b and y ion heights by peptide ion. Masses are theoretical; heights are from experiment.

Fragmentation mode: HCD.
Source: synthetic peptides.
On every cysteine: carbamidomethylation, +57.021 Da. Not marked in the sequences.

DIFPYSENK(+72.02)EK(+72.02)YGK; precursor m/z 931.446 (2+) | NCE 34
1226.590 | 100 = y9
229.118 | 90 = b2
567.314 | 59 = y4
367.198 | 56 = y3
204.134 | 52 = y2
1486.706 | 46 = y11
743.857 | 45 = y11(2+)
1389.653 | 43 = y10
1010.515 | 32 = y7
147.113 | 32 = y1
696.356 | 31 = y5
896.472 | 23 = y6
1139.558 | 18 = y8
376.187 | 9 = b3
817.391 | 8 = y12(2+)

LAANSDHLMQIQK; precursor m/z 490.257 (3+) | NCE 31
678.340 | 100 = y12(2+)
642.822 | 94 = y11(2+)
185.128 | 85 = b2
147.113 | 66 = y1
275.171 | 31 = y2
647.354 | 26 = y5
550.282 | 23 = y9(2+)
607.303 | 22 = y10(2+)
760.439 | 21 = y6
449.252 | 21 = y7(2+)
1099.556 | 18 = y9
897.497 | 13 = y7
388.255 | 13 = y3
1081.510 | 10 = b10
256.166 | 10 = b3
355.167 | 9 = b7(2+)
516.314 | 8 = y4
1012.524 | 6 = y8
953.451 | 4 = b9
506.766 | 4 = y8(2+)
822.410 | 4 = b8
370.208 | 3 = b4
457.241 | 2 = b5
1284.636 | 1 = y11
138.089 | 1 = y2(2+)
572.267 | 1 = b6

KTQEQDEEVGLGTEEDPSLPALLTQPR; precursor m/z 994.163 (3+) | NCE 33
895.536 | 100 = y8
1192.705 | 75 = y11
272.172 | 47 = y2
175.119 | 38 = y1
1087.490 | 32 = b9
614.362 | 19 = y5
1144.512 | 18 = b10
501.278 | 14 = y4
1257.596 | 12 = b11
727.446 | 11 = y6
988.422 | 11 = b8
1436.774 | 9 = y13
798.483 | 9 = y7
244.129 | 7 = b4(2+)

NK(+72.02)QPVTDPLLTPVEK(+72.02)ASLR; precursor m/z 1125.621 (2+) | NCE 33
1395.821 | 100 = y12
315.166 | 63 = b2
971.552 | 44 = y8
443.225 | 40 = b3
1808.016 | 34 = y16
1072.600 | 28 = y9
1611.895 | 22 = y14
1510.848 | 15 = y13
1185.684 | 11 = y10
175.119 | 10 = y1
646.388 | 7 = y5
775.431 | 5 = y6
1298.768 | 4 = y11
375.235 | 4 = y3
1710.964 | 4 = y15
446.272 | 3 = y4
855.421 | 2 = b7
639.346 | 2 = b5
288.203 | 2 = y2

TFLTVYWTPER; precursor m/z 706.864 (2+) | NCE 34
851.405 | 100 = y6
1051.521 | 75 = y8
249.123 | 73 = b2
1164.605 | 49 = y9
688.341 | 45 = y5
950.473 | 43 = y7
175.119 | 27 = y1
401.214 | 25 = y3
502.262 | 23 = y4
362.207 | 12 = b3
463.255 | 6 = b4
562.324 | 2 = b5

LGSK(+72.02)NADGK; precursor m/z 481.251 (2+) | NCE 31
848.411 | 100 = y8
147.113 | 76 = y1
204.134 | 48 = y2
815.389 | 41 = b8
396.198 | 30 = y7(2+)
791.389 | 28 = y7
171.113 | 22 = b2
319.161 | 14 = y3
390.198 | 12 = y4
504.241 | 11 = y5
704.357 | 11 = y6
643.341 | 9 = b6
424.709 | 7 = y8(2+)
258.145 | 6 = b3
758.368 | 5 = b7
352.682 | 4 = y6(2+)

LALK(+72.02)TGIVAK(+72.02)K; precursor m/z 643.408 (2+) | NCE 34
788.488 | 100 = y7
687.440 | 48 = y6
185.128 | 48 = b2
418.266 | 40 = y3
988.604 | 39 = y8
347.229 | 32 = y2
517.334 | 30 = y4
147.113 | 24 = y1
1101.688 | 19 = y9
385.245 | 14 = b7(2+)
298.213 | 8 = b3
494.806 | 7 = y8(2+)
630.419 | 6 = y5
498.329 | 5 = b4
551.348 | 5 = y9(2+)
656.398 | 3 = b6
1172.725 | 3 = y10
769.482 | 1 = b7
599.376 | 1 = b5
868.550 | 1 = b8
300.192 | 1 = b5(2+)

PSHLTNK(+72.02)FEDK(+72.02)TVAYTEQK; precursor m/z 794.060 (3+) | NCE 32
739.362 | 100 = y6
668.325 | 51 = y5
838.430 | 46 = y7
505.262 | 42 = y4
850.442 | 41 = b7
939.478 | 35 = y8
147.113 | 30 = y1
771.875 | 24 = b12(2+)
275.171 | 21 = y2
425.725 | 20 = b7(2+)
650.326 | 19 = b6
404.214 | 19 = y3
322.151 | 13 = b3
536.283 | 13 = b5
435.235 | 13 = b4
499.259 | 11 = b8(2+)
621.293 | 10 = b10(2+)
1053.505 | 8 = b17(2+)
470.243 | 7 = y8(2+)
185.092 | 6 = b2
856.928 | 6 = b14(2+)
721.352 | 6 = b11(2+)
138.089 | 3 = y2(2+)
563.780 | 3 = b9(2+)
997.510 | 2 = b8
1126.553 | 1 = b9
821.410 | 1 = b13(2+)
692.336 | 1 = y11(2+)
922.949 | 1 = y14(2+)

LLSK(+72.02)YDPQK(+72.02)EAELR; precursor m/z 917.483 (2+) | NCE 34
1042.553 | 100 = y8
175.119 | 27 = y1
1157.580 | 23 = y9
1320.643 | 21 = y10
288.203 | 11 = y2
227.175 | 8 = b2
617.325 | 6 = y5
1607.791 | 6 = y12
488.283 | 6 = y4
521.780 | 6 = y8(2+)
417.246 | 5 = y3
817.441 | 5 = y6
1520.759 | 4 = y11
792.414 | 3 = b6
314.207 | 2 = b3

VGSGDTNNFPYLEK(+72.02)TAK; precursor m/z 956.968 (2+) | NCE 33
1021.556 | 100 = y8
147.113 | 26 = y1
1168.625 | 21 = y9
519.314 | 21 = y4
648.356 | 13 = y5
319.198 | 11 = y3
1396.711 | 9 = y11
761.440 | 7 = y6
924.504 | 6 = y7
157.097 | 6 = b2
218.150 | 6 = y2

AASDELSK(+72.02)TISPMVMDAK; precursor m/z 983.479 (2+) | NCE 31
791.379 | 100 = y7
878.411 | 75 = y8
464.217 | 49 = y4
991.495 | 45 = y9
218.150 | 44 = y2
1092.543 | 38 = y10
1379.691 | 38 = y12
474.183 | 35 = b5
333.177 | 28 = y3
143.081 | 24 = b2
1292.659 | 23 = y11
345.140 | 21 = b4
587.267 | 19 = b6
147.113 | 18 = y1
230.114 | 15 = b3
1492.775 | 13 = y13
563.286 | 12 = y5
975.463 | 7 = b9
1621.818 | 6 = y14
694.326 | 6 = y6
817.394 | 6 = b15(2+)
874.415 | 5 = b8
674.299 | 5 = b7
496.251 | 5 = y9(2+)
1403.672 | 2 = b13
1502.741 | 2 = b14
1175.579 | 2 = b11
702.340 | 1 = b13(2+)

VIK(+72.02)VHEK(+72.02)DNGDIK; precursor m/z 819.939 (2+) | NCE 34
413.276 | 100 = b3
1127.533 | 85 = y9
260.197 | 71 = y2
147.113 | 66 = y1
1379.680 | 54 = b11
1226.601 | 50 = y10
713.862 | 41 = y11(2+)
990.474 | 39 = y8
564.270 | 38 = y9(2+)
546.288 | 28 = y5
861.431 | 27 = y7
649.403 | 21 = b5
1426.717 | 19 = y11
213.160 | 17 = b2
1093.589 | 16 = b8
331.161 | 16 = y6(2+)
778.446 | 16 = b6
661.315 | 12 = y6
512.344 | 11 = b4
978.562 | 11 = b7
770.404 | 11 = y12(2+)
432.245 | 10 = y4
613.804 | 9 = y10(2+)
690.344 | 9 = b11(2+)

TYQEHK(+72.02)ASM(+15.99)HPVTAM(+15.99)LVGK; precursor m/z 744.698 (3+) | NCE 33
204.134 | 100 = y2
931.528 | 76 = y9
908.903 | 56 = b15(2+)
466.268 | 47 = y9(2+)
735.407 | 43 = y7
835.386 | 43 = b14(2+)
859.394 | 35 = b6
303.203 | 34 = y3
147.113 | 31 = y1
930.432 | 29 = b7
1301.558 | 26 = b10
1164.499 | 23 = b9
651.283 | 22 = b10(2+)
265.118 | 20 = b2
965.445 | 19 = b16(2+)
1017.464 | 16 = b8
393.177 | 15 = b3
749.343 | 15 = b12(2+)
855.937 | 14 = y15(2+)
659.278 | 14 = b5
920.458 | 13 = y16(2+)
834.475 | 13 = y8
799.867 | 12 = b13(2+)
787.407 | 11 = y14(2+)
984.487 | 11 = y17(2+)
522.219 | 10 = b4
534.797 | 9 = y10(2+)
416.287 | 9 = y4
563.322 | 7 = y5
687.349 | 7 = y13(2+)
634.359 | 6 = y6
1373.692 | 6 = y13
1068.587 | 6 = y10
509.235 | 4 = b8(2+)
699.809 | 4 = b11(2+)

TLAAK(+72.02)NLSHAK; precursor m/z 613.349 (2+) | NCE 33
869.484 | 100 = y7
669.368 | 92 = y6
357.213 | 37 = b4
215.139 | 13 = b2
218.150 | 10 = y2
557.329 | 5 = b5
540.296 | 4 = b10(2+)
147.113 | 3 = y1
435.246 | 3 = y7(2+)
1079.584 | 2 = b10